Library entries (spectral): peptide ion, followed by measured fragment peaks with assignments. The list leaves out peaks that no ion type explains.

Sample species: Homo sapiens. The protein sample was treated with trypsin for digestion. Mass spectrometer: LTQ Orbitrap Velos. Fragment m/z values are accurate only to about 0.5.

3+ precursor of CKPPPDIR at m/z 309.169
213.40 3 b4++
214.94 8 b2-NH3+
231.96 26 b2+
250.57 3 y4++
261.95 15 b5++
288.06 13 y2+
303.06 6 parent-H2O+++
319.50 10 b6++
347.54 100 y6++
403.12 32 y3+
409.08 3 b4-NH3+
411.61 4 y7++
426.08 14 b4+
500.14 19 y4+
500.98 1 y4+ iso1
Confidence: 99%

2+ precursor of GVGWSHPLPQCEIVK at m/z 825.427
582.40 13 y10++
596.17 13 a6+
606.15 16 b6-H2O+
624.15 100 b6+
719.33 16 y6+
834.28 17 b8+
1026.42 87 y9+
1163.38 13 y10+
Confidence: 99%